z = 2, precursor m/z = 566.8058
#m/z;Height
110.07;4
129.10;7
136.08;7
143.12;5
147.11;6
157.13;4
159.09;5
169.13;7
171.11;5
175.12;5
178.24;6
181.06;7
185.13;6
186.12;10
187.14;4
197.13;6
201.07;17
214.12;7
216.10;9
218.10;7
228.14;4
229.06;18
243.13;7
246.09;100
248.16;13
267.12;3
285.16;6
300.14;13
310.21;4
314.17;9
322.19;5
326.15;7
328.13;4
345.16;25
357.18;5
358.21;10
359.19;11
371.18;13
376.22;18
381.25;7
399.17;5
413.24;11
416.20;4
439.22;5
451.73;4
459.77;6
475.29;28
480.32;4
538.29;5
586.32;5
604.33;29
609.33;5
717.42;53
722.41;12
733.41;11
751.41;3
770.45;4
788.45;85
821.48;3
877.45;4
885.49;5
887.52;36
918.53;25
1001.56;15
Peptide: MNVALEVQTK
Reliability: confident, 99%
Modified residues: none; Molecular formula: C48H85N13O16S; Calculated monoisotopic mass: 1131.5958 Da; Error: +1.1 ppm; Share of listed intensity explained: 72%; Backbone bonds with an ion: 9 of 9; Taxon: Moorella thermoacetica; Stretches of unproven order: none
Ion assignments: 147.11: y1 +K, 248.16: y2 +T, 376.22: y3 +Q, 475.29: y4 +V, 604.33: y5 +E, 717.42: y6 +L, 788.45: y7 +A, 887.52: y8 +V, 1001.56: y9 +N, 246.09: b2 +MN, 345.16: b3 +V, 416.20: b4 +A, 129.10: y1-H2O, 358.21: y3-H2O, 359.19: y3-NH3, 586.32: y5-H2O, 770.45: y7-H2O, 229.06: b2-NH3, 328.13: b3-NH3, 399.17: b4-NH3, 218.10: a2, 143.12: internal-VA-CO, 157.13: internal-AL-CO, 171.11: internal-VA, 185.13: internal-AL, 186.12: internal-NV-CO, 214.12: internal-NV, 228.14: internal-VQ, 243.13: internal-LE, 285.16: internal-NVA, 314.17: internal-ALE, 357.18: internal-EVQ, 413.24: internal-VALE

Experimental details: Biological source: Moorella thermoacetica ATCC 39073. The digest was prepared with trypsin. Spectra from Orbitrap Fusion Lumos, fragmentation method HCD.